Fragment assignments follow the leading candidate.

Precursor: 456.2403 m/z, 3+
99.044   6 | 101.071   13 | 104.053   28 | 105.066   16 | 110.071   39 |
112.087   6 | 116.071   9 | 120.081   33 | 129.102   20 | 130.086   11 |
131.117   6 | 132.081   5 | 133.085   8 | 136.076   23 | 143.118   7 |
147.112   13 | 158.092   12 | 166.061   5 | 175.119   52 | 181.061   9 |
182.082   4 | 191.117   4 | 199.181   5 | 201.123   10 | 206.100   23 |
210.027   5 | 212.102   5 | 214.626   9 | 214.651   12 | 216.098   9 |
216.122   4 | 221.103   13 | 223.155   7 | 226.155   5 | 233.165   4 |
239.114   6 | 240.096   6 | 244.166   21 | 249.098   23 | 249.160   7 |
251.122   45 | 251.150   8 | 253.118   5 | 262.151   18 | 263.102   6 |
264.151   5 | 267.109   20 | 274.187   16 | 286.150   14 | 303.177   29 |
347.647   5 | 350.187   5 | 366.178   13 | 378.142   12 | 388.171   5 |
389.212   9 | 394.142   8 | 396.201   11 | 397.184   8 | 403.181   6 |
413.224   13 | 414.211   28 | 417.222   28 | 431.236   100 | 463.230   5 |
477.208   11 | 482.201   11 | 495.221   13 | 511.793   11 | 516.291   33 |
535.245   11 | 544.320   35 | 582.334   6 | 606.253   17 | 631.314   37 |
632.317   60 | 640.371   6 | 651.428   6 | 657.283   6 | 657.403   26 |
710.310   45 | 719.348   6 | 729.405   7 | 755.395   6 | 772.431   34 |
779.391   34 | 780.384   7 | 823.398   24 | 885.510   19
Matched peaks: 101.07 [immonium Q] | 110.07 [immonium H] | 112.09 [immonium R-NH3] | 158.09 [y1-NH3+] | 175.12 [y1+] | 216.10 [b2+] | 216.12 [y3++] | 264.15 [y4-NH3++] | 286.15 [y2-NH3+] | 303.18 [y2+] | 366.18 [internal HLD] | 413.22 [y3-H2O+] | 414.21 [y3-NH3+] | 431.24 [y3+] | 482.20 [b4+] | 495.22 [internal EHLD] | 511.79 [y8++] | 544.32 [y4+] | 640.37 [y5-NH3+] | 657.40 [y5+] | 710.31 [b6+] | 772.43 [y6+] | 823.40 [b7+] | 885.51 [y7+]
Best match: SQEHLDLLQQR
How sure: high, 99%
Modifications: none
Error: -0.7 ppm
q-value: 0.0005
Specificity: one end was not made by the enzyme
Order taken from the database: S1-Q2

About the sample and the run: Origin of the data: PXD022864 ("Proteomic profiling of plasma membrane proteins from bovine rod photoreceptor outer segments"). The study covers Bos taurus and Mus musculus. Proteins digested with trypsin/LysC on paramagnetic beads; retinal sections dissolved in SDS/Tris; C18 trap and HSS T3 column, 90 min gradient; Q Exactive HF DDA, positive mode. Sample details: material: retina serial section; section number: 1. Peptides were generated by digestion with trypsin. Instrument: Q Exactive HF (fragmentation by HCD).